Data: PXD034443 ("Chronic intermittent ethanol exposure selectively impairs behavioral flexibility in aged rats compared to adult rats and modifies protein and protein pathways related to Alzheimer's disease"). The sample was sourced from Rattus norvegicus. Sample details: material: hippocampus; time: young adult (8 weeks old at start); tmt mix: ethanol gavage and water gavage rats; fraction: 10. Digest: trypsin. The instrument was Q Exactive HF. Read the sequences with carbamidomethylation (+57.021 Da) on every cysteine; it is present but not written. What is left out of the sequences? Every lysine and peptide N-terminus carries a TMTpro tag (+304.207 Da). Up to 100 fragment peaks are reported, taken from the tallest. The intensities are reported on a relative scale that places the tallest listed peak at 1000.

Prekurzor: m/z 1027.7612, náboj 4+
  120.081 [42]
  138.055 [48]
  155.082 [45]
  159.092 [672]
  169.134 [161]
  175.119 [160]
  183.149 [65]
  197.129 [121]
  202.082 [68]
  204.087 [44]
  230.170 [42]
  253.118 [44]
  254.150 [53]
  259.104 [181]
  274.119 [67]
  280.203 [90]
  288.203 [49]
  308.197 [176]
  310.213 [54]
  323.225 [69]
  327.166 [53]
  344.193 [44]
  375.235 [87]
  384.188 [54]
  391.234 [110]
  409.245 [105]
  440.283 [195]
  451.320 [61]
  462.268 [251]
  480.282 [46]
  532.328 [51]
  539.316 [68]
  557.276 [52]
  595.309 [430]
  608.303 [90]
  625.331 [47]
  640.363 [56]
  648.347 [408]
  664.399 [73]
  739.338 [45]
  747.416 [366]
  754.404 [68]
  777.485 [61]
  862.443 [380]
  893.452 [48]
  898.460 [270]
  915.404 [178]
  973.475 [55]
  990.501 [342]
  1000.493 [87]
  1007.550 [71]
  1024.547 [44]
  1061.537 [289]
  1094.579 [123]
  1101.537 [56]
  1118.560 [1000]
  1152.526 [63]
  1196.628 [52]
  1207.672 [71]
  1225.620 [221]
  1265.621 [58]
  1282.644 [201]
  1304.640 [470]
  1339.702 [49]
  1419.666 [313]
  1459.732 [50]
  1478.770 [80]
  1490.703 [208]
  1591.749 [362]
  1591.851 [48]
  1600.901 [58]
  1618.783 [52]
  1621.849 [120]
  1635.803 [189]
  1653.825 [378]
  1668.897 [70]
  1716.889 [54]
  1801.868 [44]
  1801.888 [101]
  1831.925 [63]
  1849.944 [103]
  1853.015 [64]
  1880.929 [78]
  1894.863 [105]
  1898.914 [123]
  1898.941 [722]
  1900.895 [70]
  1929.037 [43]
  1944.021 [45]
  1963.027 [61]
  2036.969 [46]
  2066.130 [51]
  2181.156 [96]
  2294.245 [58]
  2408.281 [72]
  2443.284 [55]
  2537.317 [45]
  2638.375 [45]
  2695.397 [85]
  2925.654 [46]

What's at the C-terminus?
The residue is arginine (R).

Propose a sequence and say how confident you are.
SNGLGPVMSGNTAYPVISCPPITADWGAQDVWSSLR
Estimated probability: 0.99

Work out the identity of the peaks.
1118.560 = y10, 1898.941 = y17, 159.092 = imm W, 1304.640 = y11, 595.309 = PPITAD internal, 648.347 = y5, 862.443 = y7, 1653.825 = b14, 747.416 = y6, 1591.749 = y14, 990.501 = y8, 1419.666 = y12, 1061.537 = y9, 462.268 = y4, 1490.703 = y13, 1635.803 = b14-H2O, 259.104 = SGN internal, 308.197 = PPI internal, 169.134 = PV-CO internal, 175.119 = y1, 197.129 = PV internal, 409.245 = PPIT internal, 1849.944 = b16, 1801.888 = y16, 375.235 = y3, 1880.929 = y17-H2O, 274.119 = WS internal, 1831.925 = b16-H2O, 1963.027 = b17, 1101.537 = y10-NH3, 973.475 = y8-NH3, 310.213 = PVI internal, 254.150 = GPV internal, 557.276 = PVISC internal, 288.203 = y2, 480.282 = PPITA internal, 155.082 = GP internal, 1801.868 = y34(2+)